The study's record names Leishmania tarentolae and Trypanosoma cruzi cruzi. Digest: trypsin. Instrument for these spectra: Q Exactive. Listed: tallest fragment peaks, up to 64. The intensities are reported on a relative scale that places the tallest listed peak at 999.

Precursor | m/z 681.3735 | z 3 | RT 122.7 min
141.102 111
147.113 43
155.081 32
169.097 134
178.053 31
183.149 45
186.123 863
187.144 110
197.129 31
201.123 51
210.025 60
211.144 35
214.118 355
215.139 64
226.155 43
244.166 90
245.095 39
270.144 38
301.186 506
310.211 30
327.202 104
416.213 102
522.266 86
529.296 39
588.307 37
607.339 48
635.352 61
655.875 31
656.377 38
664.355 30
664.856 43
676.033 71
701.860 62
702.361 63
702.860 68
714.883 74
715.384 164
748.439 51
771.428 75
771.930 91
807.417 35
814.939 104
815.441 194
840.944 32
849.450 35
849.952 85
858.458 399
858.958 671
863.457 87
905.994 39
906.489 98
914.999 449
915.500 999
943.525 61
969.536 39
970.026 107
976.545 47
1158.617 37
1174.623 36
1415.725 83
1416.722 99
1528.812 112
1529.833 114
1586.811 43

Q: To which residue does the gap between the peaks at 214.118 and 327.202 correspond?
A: The two peaks differ by 113.084; this matches leucine or isoleucine (L/I), residue mass 113.084.

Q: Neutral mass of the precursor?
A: 2041.099 Da [(m/z − 1.00728) × 3].

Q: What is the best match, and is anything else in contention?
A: {"NVLSSLTNNRPGFIIDGPK": "99%"}

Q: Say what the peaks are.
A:
* 186.123 = a2
* 858.958 = y16^2+ M+1
* 301.186 = y3
* 914.999 = y17^2+
* 858.458 = y16^2+
* 214.118 = b2
* 815.441 = y15^2+ M+1
* 187.144 = LT-28 internal
* 814.939 = y15^2+
* 327.202 = b3
* 416.213 = y4
* 906.489 = y17-17^2+
* 771.930 = y14^2+ M+1
* 244.166 = y2
* 849.952 = y16-17^2+
* 771.428 = y14^2+
* 714.883 = y13^2+
* 215.139 = LT internal
* 943.525 = y9
* 201.123 = LS internal
* 607.339 = y11^2+
* 664.856 = y12^2+ M+1
* 226.155 = y2-18
* 147.113 = y1
* 529.296 = y5
* 905.994 = y17-18^2+
* 849.450 = y16-18^2+
* 155.081 = PG internal
* 197.129 = LT-18 internal
* 664.355 = y12^2+

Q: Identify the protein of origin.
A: Small ribosomal subunit protein mS29 (C3747_202g20, A0A2V2VYK7, Trypanosoma cruzi), residues 133 to 151 (other genes whose proteins hold it: 2).